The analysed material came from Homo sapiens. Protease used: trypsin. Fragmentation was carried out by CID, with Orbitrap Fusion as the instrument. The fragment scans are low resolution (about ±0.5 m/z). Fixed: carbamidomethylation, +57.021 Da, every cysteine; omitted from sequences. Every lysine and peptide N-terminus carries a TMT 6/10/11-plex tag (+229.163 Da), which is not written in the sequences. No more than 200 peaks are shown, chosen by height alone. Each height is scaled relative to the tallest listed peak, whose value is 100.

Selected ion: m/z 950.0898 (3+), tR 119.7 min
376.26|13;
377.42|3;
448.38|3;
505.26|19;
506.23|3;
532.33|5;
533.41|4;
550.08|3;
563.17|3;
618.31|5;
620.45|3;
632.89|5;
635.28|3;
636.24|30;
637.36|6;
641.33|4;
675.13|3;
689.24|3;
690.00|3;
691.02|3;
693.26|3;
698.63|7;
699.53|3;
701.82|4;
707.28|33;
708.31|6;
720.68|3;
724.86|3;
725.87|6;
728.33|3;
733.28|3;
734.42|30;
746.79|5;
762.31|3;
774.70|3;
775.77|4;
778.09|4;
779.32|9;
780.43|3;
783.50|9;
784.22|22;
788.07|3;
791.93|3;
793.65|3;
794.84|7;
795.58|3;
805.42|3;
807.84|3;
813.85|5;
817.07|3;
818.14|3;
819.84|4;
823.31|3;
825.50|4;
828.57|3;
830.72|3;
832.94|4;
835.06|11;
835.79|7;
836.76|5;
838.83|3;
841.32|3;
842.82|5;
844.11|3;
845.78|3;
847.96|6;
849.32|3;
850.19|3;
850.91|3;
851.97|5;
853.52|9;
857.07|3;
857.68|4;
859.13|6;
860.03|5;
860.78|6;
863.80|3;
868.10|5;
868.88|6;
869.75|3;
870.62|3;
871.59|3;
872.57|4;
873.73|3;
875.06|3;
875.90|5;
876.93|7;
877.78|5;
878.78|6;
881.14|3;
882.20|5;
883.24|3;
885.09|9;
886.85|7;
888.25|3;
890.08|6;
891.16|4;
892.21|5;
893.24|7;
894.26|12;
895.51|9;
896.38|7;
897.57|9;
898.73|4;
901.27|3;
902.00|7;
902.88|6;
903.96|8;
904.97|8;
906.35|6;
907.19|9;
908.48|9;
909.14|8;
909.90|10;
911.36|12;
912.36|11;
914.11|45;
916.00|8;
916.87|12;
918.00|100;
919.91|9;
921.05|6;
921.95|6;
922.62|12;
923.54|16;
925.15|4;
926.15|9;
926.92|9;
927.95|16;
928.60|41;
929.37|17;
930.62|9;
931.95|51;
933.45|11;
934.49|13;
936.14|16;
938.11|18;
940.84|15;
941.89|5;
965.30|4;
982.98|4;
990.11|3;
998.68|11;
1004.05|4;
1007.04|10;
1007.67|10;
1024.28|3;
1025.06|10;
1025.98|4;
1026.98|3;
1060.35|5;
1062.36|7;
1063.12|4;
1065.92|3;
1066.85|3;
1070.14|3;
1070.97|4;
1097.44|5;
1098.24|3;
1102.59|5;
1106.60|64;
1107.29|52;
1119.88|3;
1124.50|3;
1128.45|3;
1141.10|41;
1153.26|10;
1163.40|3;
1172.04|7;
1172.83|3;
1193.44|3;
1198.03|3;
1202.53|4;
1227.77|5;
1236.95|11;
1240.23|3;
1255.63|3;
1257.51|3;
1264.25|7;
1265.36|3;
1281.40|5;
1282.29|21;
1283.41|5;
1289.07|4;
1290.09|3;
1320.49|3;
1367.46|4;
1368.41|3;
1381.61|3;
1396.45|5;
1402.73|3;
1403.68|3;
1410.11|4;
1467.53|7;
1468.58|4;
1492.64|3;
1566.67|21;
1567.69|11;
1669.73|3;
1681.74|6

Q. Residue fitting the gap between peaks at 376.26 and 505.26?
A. Gap: 129.00 | Match: glutamate (E) | Residue mass: 129.04

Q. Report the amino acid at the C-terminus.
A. Residue: lysine (K).

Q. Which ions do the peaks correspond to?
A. 376.26 = y1; 505.26 = y2; 636.24 = y3; 707.28 = y4; 1282.29 = y9; 1381.61 = y10; 563.17 = b3; 779.32 = b5; 894.26 = b6; 1153.26 = b8; 1281.40 = b9; 1396.45 = b10; 1467.53 = b11; 734.42 = b11^2; 1566.67 = b12; 1106.60 = b18^2; 1236.95 = b20^2; 784.22 = y12^2 or b12^2; 1007.67 = b16^2 or y7; 377.42 = y1 isotope; 506.23 = y2 isotope; 637.36 = y3 isotope; 708.31 = y4 isotope; 780.43 = b5 isotope; 1283.41 = y9 isotope; 1468.58 = b11 isotope

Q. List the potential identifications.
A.
1. ADM[Oxidation]SEDMQQDAVDCATQAMEK - high
2. ADMSEDM[Oxidation]QQDAVDCATQAMEK - very low